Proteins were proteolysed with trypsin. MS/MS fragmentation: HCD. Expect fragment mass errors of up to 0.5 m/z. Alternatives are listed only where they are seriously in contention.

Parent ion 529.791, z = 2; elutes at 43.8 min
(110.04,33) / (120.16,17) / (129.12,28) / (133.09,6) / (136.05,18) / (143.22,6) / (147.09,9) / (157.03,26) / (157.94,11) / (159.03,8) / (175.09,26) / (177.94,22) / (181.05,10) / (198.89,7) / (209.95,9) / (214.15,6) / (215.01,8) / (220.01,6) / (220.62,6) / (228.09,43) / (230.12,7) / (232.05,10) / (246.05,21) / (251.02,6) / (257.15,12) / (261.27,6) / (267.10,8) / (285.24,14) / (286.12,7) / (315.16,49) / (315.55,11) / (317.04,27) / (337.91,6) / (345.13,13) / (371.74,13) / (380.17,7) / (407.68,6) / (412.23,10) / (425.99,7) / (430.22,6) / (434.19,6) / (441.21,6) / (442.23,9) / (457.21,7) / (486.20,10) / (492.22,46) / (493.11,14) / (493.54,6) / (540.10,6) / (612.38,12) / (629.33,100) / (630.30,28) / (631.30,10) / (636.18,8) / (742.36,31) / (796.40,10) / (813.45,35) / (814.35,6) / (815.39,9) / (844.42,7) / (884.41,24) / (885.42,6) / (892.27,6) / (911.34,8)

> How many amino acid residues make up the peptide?
Its length is 10 residues.

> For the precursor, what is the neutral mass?
First m/z − 1.00728, then × 2: 1057.567 Da.

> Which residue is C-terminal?
R = arginine.

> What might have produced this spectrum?
SSAALHFLGR
Est. probability: 99%

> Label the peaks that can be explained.
110.04 immonium H, 120.16 immonium F, 147.09 a2, 157.03 b2-H2O or y1-H2O, 175.09 y1 or b2, 214.15 y2-H2O, 215.01 y2-NH3, 228.09 b3-H2O, 232.05 y2, 246.05 b3, 315.16 y5²⁺, 317.04 b4, 345.13 y3, 371.74 y6²⁺, 412.23 b5-H2O, 430.22 b5, 486.20 y9²⁺, 492.22 y4, 493.11 y4 13C, 629.33 y5, 630.30 y5 13C, 742.36 y6, 796.40 y7-NH3, 813.45 y7, 814.35 y7 13C, 884.41 y8 or b9

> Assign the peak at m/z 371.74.
You are looking at y6²⁺ at m/z 371.74, which corresponds to the last 6 residues (LHFLGR), charge 2+.

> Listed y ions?
y2, y3, y4, y5, y6, y7 and y9.

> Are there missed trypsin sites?
No missed sites.